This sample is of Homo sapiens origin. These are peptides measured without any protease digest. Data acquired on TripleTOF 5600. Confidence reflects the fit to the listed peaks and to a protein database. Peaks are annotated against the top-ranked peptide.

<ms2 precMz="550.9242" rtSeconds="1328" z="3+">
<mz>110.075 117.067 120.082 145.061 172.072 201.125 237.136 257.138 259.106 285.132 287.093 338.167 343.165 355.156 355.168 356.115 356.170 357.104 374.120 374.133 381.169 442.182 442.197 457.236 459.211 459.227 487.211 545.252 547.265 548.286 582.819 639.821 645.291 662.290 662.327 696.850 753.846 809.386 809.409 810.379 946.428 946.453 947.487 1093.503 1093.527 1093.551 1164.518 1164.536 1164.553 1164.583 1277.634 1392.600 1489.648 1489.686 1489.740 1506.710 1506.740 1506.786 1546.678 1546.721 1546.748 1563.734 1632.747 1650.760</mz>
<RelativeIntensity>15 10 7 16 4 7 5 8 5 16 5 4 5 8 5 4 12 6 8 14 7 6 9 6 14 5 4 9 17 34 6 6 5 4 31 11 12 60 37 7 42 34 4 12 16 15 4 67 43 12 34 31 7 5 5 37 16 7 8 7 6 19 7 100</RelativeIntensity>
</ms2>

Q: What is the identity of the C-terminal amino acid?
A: The residue is glutamate (E).

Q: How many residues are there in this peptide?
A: 14 residues long.

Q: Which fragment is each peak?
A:
ion	m/z
y4	548.286
y5 +N	662.327
y6 +F	809.386
y7 +H	946.453
y8 +F	1093.527
y8^2+	547.265
y9 +A	1164.553
y10 +I	1277.634
y11^2+ +D	696.850
y12 +N	1506.710
y12^2+	753.846
y13 +G	1563.734
b2 +SG	145.061
b3 +N	259.106
b4 +D	374.133
b5 +I	487.211
y5-NH3	645.291
y12-NH3	1489.686
y13-NH3	1546.721
b4-H2O	356.115
b4-NH3	357.104
a2	117.067
parent-NH3^3+	545.252
parent	1650.760
internal-GN	172.072
internal-AFH	356.170
immonium F	120.082

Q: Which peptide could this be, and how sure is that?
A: SGNDIAFHFNPRFE (prob. 0.99)